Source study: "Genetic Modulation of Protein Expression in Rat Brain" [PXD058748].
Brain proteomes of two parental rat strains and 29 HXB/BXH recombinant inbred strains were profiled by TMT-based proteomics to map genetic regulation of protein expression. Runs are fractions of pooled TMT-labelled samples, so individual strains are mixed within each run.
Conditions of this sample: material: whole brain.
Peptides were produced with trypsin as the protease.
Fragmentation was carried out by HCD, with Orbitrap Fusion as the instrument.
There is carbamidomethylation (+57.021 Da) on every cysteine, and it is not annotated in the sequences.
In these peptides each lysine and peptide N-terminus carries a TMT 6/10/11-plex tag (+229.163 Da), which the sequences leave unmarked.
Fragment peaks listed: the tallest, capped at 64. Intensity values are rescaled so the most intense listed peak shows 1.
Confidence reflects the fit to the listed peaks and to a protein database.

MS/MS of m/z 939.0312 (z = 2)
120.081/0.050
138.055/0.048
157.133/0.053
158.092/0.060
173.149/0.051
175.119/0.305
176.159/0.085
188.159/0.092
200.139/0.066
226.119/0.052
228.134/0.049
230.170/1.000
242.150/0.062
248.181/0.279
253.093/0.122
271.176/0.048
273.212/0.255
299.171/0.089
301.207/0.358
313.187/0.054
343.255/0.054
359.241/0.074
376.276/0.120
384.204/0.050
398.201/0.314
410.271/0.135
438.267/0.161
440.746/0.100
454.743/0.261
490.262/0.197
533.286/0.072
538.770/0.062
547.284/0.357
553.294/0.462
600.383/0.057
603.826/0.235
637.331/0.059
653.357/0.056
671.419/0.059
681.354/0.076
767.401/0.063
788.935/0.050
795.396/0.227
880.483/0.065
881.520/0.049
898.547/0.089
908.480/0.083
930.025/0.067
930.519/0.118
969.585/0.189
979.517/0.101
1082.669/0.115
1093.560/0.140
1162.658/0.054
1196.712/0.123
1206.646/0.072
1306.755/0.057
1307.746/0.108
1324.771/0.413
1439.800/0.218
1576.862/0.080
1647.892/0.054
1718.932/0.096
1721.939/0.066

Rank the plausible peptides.
AHDQNLANLALQALR
Reliability: 0.99

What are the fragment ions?
175.119 (y1) | 359.241 (y3) | 600.383 (y5) | 671.419 (y6) | 898.547 (y8) | 969.585 (y9) | 1082.669 (y10) | 1196.712 (y11) | 1324.771 (y12) | 1439.800 (y13) | 1576.862 (y14) | 788.935 (y14++) | 301.207 (b1) | 438.267 (b2) | 553.294 (b3) | 681.354 (b4) | 795.396 (b5) | 908.480 (b6) | 979.517 (b7) | 490.262 (b7++) | 1093.560 (b8) | 547.284 (b8++) | 1206.646 (b9) | 603.826 (b9++) | 158.092 (y1-NH3) | 271.176 (y2-NH3) | 881.520 (y8-NH3) | 1307.746 (y12-NH3) | 538.770 (b8-NH3++) | 273.212 (a1) | 410.271 (a2) | 653.357 (a4) | 767.401 (a5) | 880.483 (a6) | 930.025 (precursor-H2O++) | 930.519 (precursor-NH3++) | 200.139 (int NL-CO) | 228.134 (int NL) | 242.150 (int LQ) | 253.093 (int HD) | 299.171 (int NLA) | 313.187 (int ALQ) | 230.170 (cleaved tag)

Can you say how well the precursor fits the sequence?
That is an error of -0.2 ppm, since the calculated m/z is 939.0314.

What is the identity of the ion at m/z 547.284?
It is b8++ at m/z 547.284: the first 8 residues (AHDQNLAN), charge 2+.

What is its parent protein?
Gap junction gamma-2 protein (Gjc2, Q80XF7), residues 344 to 358.